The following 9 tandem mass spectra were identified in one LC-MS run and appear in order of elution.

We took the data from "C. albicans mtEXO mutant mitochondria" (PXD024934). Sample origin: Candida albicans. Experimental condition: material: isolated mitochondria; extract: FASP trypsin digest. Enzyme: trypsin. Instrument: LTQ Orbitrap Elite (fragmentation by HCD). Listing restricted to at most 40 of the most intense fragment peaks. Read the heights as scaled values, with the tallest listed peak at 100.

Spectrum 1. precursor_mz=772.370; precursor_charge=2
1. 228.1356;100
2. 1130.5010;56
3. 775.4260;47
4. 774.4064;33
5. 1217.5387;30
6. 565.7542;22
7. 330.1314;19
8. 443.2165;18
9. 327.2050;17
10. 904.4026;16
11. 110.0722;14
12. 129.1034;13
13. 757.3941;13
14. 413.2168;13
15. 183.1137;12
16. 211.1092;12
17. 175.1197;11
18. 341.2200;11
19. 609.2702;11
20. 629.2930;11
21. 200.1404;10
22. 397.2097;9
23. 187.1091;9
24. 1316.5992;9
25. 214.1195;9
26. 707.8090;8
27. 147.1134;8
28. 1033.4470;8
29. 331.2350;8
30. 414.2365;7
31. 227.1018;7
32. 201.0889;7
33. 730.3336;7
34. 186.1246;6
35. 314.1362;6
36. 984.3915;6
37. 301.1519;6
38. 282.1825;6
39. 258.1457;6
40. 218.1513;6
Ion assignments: 147.1134 = y1 | 413.2168 = y3 | 629.2930 = y5 | 730.3336 = y6 | 904.4026 = y8 | 1033.4470 = y9 | 1130.5010 = y10 | 565.7542 = y10²⁺ | 1217.5387 = y11 | 609.2702 = y11²⁺ | 1316.5992 = y12 | 228.1356 = b2 | 327.2050 = b3 | 414.2365 = b4 | 129.1034 = y1-H2O | 258.1457 = y2-H2O | 211.1092 = b2-NH3 | 397.2097 = b4-NH3 | 200.1404 = a2 | 186.1246 = int(NV-CO) | 187.1091 = int(VS) | 214.1195 = int(NV) | 227.1018 = int(PE) | 301.1519 = int(NVS) | 314.1362 = int(SPE) | 110.0722 = immonium H
Suggested sequence: LNVSPESSTSEHEK
Match confidence: confident
Chemical formula: C63H102N18O27; Backbone bonds with an ion: 9 of 13

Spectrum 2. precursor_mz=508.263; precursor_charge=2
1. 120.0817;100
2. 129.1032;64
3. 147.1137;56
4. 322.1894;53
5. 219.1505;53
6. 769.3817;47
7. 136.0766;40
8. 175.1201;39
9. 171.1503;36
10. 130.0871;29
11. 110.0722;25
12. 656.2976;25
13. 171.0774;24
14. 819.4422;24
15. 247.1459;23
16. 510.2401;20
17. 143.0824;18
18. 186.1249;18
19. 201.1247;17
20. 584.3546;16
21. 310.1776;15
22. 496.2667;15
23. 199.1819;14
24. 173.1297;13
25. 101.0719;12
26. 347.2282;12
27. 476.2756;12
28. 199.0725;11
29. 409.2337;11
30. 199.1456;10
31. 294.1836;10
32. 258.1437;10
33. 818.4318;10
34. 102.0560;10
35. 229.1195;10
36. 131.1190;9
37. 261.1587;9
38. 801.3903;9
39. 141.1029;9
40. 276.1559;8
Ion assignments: 175.1201 = y1 | 409.2337 = y3 | 496.2667 = y4 | 656.2976 = y5 | 769.3817 = y6 | 247.1459 = b2 | 219.1505 = a2 | 110.0722 = immonium H | 120.0817 = immonium F
Suggested sequence: FVLC[+57.0215]SPHR
Match confidence: confident
Chemical formula: C45H70N14O11S; Backbone bonds with an ion: 5 of 7

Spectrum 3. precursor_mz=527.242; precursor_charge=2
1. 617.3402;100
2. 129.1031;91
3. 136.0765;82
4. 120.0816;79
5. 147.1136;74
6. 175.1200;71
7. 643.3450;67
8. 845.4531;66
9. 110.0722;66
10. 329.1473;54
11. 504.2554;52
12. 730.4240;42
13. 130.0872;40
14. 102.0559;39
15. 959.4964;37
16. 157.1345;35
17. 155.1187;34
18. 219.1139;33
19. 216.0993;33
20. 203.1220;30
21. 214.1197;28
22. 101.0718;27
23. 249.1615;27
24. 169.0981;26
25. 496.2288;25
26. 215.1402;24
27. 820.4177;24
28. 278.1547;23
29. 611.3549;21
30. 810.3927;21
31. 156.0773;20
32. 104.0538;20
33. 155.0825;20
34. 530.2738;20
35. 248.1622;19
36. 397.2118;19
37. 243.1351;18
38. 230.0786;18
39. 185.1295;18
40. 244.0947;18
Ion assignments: 147.1136 = y1 | 278.1547 = y2 | 496.2288 = y4 | 810.3927 = y7 | 244.0947 = b2 | 129.1031 = y1-H2O | 130.0872 = y1-NH3 | 216.0993 = a2 | 102.0559 = immonium E | 104.0538 = immonium M
Suggested sequence: NENSLSMMK
Match confidence: confident
Chemical formula: C41H72N12O16S2; Backbone bonds with an ion: 4 of 8

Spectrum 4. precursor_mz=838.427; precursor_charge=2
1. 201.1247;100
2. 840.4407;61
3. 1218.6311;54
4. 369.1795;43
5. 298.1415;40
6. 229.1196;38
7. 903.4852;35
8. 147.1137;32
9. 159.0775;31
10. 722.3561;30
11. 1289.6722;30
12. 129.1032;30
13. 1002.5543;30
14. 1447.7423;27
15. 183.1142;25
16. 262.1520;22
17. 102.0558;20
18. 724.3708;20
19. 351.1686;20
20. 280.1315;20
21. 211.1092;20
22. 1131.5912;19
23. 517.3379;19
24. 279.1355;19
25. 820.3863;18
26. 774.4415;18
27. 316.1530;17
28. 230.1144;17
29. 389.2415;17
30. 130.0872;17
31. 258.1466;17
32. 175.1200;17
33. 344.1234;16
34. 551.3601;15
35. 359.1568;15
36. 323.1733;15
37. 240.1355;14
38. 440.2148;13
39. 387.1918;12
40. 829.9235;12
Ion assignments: 147.1137 = y1 | 389.2415 = y3 | 517.3379 = y4 | 774.4415 = y6 | 903.4852 = y7 | 1002.5543 = y8 | 1131.5912 = y9 | 1218.6311 = y10 | 1289.6722 = y11 | 1447.7423 = y13 | 724.3708 = y13²⁺ | 229.1196 = b2 | 316.1530 = b3 | 387.1918 = b4 | 129.1032 = y1-H2O | 130.0872 = y1-NH3 | 258.1466 = y2-H2O | 211.1092 = b2-H2O | 298.1415 = b3-H2O | 369.1795 = b4-H2O | 440.2148 = b5-H2O | 102.0558 = a1 | 201.1247 = a2 | 829.9235 = p-NH3²⁺ | 159.0775 = int(SA) | 230.1144 = int(SAA) | 359.1568 = int(AASE)
Suggested sequence: EVSAASEVEEQKLEK
Match confidence: confident
Chemical formula: C70H118N18O29; Backbone bonds with an ion: 11 of 14

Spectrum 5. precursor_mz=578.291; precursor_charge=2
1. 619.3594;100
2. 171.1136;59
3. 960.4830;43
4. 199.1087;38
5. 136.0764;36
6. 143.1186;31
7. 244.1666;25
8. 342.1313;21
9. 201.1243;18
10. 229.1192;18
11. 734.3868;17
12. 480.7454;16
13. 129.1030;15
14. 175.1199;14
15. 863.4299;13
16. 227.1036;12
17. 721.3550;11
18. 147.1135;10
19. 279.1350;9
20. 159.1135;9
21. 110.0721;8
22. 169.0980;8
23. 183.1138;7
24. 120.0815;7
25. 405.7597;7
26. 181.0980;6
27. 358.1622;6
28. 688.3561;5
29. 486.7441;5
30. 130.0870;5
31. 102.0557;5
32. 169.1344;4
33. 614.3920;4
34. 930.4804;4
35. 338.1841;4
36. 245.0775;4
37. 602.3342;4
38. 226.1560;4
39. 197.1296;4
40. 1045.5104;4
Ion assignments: 147.1135 = y1 | 721.3550 = y6 | 171.1136 = b2 | 129.1030 = y1-H2O | 130.0870 = y1-NH3 | 143.1186 = a2 | 120.0815 = immonium F | 136.0764 = immonium Y
Suggested sequence: LGYTPTDFNK
Match confidence: fairly confident
Chemical formula: C53H78N12O17; Backbone bonds with an ion: 3 of 9

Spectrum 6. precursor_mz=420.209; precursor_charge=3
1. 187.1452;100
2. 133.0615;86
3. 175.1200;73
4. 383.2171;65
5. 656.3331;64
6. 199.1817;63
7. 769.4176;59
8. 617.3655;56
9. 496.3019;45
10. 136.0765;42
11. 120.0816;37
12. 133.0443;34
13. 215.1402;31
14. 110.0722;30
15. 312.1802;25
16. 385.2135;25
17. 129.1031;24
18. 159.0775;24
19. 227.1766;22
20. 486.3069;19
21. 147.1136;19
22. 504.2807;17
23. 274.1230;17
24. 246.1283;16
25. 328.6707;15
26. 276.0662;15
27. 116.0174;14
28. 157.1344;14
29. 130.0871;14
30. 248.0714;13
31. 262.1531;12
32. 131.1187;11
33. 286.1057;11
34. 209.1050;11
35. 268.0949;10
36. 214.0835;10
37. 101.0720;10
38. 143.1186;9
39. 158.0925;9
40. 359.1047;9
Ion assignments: 175.1200 = y1 | 312.1802 = y2 | 383.2171 = y3 | 496.3019 = y4 | 656.3331 = y5 | 328.6707 = y5²⁺ | 769.4176 = y6 | 385.2135 = y6²⁺ | 276.0662 = b2 | 158.0925 = y1-NH3 | 359.1047 = b3-H2O | 248.0714 = a2 | 110.0722 = immonium H | 133.0443 = immonium C(cam)
Suggested sequence: DC[+57.0215]TILC[+57.0215]IAHR
Match confidence: confident
Chemical formula: C51H87N17O16S2; Backbone bonds with an ion: 7 of 9

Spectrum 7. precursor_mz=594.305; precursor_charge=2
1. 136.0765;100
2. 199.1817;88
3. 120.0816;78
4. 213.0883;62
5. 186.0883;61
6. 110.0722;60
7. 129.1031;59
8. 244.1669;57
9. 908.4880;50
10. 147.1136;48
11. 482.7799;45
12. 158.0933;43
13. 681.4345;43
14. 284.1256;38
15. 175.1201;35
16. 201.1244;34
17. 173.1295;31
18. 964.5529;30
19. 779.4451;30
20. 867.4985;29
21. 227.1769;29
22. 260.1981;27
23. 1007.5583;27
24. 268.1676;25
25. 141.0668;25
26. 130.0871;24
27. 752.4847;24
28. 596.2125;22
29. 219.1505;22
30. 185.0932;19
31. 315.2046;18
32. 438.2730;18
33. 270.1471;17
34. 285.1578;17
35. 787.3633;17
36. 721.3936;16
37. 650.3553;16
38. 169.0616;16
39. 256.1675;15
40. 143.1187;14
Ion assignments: 147.1136 = y1 | 787.3633 = y6 | 201.1244 = b2 | 129.1031 = y1-H2O | 130.0871 = y1-NH3 | 270.1471 = b3-H2O | 173.1295 = a2 | 120.0816 = immonium F | 136.0765 = immonium Y
Suggested sequence: LSSLYSNFEK
Match confidence: fairly confident
Chemical formula: C54H82N12O18; Backbone bonds with an ion: 3 of 9

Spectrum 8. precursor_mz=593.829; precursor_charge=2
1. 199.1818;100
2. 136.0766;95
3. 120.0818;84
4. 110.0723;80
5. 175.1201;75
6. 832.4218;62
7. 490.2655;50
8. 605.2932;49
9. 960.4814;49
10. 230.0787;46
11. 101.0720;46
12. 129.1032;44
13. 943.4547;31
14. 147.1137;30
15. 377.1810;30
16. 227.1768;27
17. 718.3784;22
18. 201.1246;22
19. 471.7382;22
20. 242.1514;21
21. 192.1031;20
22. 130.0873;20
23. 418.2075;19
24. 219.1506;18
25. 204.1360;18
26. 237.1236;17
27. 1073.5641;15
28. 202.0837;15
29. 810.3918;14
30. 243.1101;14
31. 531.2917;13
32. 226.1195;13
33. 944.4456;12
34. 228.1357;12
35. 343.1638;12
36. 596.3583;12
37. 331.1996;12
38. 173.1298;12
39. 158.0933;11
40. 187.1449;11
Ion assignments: 175.1201 = y1 | 377.1810 = y3 | 490.2655 = y4 | 605.2932 = y5 | 718.3784 = y6 | 832.4218 = y7 | 960.4814 = y8 | 1073.5641 = y9 | 227.1768 = b2 | 158.0933 = y1-NH3 | 943.4547 = y8-NH3 | 471.7382 = y8-H2O²⁺ | 199.1818 = a2 | 173.1298 = int(IS-CO) | 201.1246 = int(IS) | 228.1357 = int(NL) | 242.1514 = int(LQ) | 243.1101 = int(QN) | 343.1638 = int(NLD) | 101.0720 = immonium Q
Suggested sequence: ILQNLDISDR
Match confidence: confident
Chemical formula: C50H87N15O18; Backbone bonds with an ion: 8 of 9

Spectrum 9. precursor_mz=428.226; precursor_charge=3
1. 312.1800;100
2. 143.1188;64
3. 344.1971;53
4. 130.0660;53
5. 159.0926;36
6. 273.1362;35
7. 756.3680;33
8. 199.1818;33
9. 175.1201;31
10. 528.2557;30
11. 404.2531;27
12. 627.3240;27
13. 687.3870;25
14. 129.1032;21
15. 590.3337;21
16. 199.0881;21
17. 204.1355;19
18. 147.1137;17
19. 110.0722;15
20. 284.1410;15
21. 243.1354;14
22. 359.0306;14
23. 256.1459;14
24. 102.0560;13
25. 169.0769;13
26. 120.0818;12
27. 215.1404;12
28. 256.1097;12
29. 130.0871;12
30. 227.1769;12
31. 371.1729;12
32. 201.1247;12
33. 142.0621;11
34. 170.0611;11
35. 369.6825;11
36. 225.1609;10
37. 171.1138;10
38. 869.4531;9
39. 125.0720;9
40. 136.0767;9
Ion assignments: 175.1201 = y1 | 312.1800 = y2 | 528.2557 = y4 | 627.3240 = y5 | 756.3680 = y6 | 869.4531 = y7 | 369.6825 = y6-H2O²⁺ | 273.1362 = a2 | 102.0560 = immonium E | 110.0722 = immonium H | 159.0926 = immonium W
Suggested sequence: NWLIEVTDHR
Match confidence: confident
Chemical formula: C57H87N17O17; Backbone bonds with an ion: 6 of 9